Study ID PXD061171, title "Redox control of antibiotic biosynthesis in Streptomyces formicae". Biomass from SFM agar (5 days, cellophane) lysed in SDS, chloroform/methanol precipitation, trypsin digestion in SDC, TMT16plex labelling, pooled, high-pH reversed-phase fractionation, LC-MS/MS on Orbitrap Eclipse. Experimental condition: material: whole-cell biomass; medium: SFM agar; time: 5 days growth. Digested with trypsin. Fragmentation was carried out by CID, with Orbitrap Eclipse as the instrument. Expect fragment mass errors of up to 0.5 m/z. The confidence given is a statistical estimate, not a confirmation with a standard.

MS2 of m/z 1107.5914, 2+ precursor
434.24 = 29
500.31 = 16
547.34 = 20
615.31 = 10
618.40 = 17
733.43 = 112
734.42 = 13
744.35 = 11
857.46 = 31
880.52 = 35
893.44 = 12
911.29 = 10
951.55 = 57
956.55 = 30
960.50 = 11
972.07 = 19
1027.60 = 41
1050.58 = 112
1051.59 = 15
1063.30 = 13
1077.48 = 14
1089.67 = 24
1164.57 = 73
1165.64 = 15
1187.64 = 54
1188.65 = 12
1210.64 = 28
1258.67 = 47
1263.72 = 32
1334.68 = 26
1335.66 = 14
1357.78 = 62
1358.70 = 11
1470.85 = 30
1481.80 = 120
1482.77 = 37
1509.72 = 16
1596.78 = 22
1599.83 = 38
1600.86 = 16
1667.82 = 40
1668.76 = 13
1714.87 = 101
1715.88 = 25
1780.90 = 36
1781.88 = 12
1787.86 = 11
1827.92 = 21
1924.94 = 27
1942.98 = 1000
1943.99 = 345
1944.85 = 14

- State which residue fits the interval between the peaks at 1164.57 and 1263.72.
  Here the gap is 99.15, a match for valine (V) with its residue mass of 99.07.

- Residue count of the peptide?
  17 residues long.

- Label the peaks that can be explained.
  434.24 -> b1 | 500.31 -> y4 | 547.34 -> b2 | 615.31 -> y5 | 618.40 -> b3 | 733.43 -> b4 | 734.42 -> b4 isotope | 744.35 -> y6 | 857.46 -> y7 | 880.52 -> b5 | 951.55 -> b6 | 956.55 -> y8 | 1027.60 -> y9 | 1050.58 -> b7 | 1051.59 -> b7 isotope | 1164.57 -> y10 | 1165.64 -> y10 isotope | 1187.64 -> b8 | 1188.65 -> b8 isotope | 1258.67 -> b9 | 1263.72 -> y11 | 1334.68 -> y12 | 1335.66 -> y12 isotope | 1357.78 -> b10 | 1358.70 -> b10 isotope | 1470.85 -> b11 | 1481.80 -> y13 | 1482.77 -> y13 isotope | 1596.78 -> y14 | 1599.83 -> b12 | 1600.86 -> b12 isotope | 1667.82 -> y15 | 1668.76 -> y15 isotope | 1714.87 -> b13 | 1715.88 -> b13 isotope | 1780.90 -> y16 | 1781.88 -> y16 isotope | 1827.92 -> b14 | 1924.94 -> b15-18 | 1942.98 -> b15 | 1943.99 -> b15 isotope

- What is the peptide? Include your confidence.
  [+304.2071]-EIADFAVHAVLEDLDPR
P(correct): 0.99
Alternative assignments: none in contention

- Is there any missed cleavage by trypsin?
  Missed cleavages: none.

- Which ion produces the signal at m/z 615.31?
  m/z 615.31 = y5; the last 5 residues (DLDPR), charge 1+.

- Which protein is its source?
  phosphoenolpyruvate--glycerone phosphotransferase (KY5_0811, A0A291Q277), residues 233 to 249.